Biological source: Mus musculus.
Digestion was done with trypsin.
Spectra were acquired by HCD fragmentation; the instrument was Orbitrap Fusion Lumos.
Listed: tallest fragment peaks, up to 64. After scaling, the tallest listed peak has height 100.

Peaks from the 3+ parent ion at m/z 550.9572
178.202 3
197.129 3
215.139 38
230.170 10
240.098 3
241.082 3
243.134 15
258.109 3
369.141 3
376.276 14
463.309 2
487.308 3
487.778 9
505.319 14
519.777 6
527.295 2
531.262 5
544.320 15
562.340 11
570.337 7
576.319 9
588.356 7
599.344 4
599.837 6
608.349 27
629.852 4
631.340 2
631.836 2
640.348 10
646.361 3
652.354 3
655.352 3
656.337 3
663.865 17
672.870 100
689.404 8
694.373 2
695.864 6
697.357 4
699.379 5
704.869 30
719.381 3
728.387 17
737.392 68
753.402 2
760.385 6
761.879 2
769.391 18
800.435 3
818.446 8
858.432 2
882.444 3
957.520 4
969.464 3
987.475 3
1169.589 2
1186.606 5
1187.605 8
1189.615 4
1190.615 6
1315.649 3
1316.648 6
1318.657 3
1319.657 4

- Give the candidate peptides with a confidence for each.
  1) LEEQLRETM[Oxidation]EK[TMT6plex], probability 0.99

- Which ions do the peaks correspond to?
  376.276 y1 | 505.319 y2 | 652.354 y3 | 753.402 y4 | 882.444 y5 | 519.777 y6++ | 576.319 y7++ | 640.348 y8++ | 704.869 y9++ | 769.391 y10++ | 243.134 b2 | 487.308 y2-H2O | 588.356 y3-CH4SO | 689.404 y4-CH4SO | 818.446 y5-CH4SO | 487.778 y6-CH4SO++ | 544.320 y7-CH4SO++ | 608.349 y8-CH4SO++ | 631.340 y8-H2O++ | 631.836 y8-NH3++ | 672.870 y9-CH4SO++ | 695.864 y9-H2O++ | 737.392 y10-CH4SO++ | 760.385 y10-H2O++ | 215.139 a2 | 527.295 internal-EQLR | 230.170 intact tag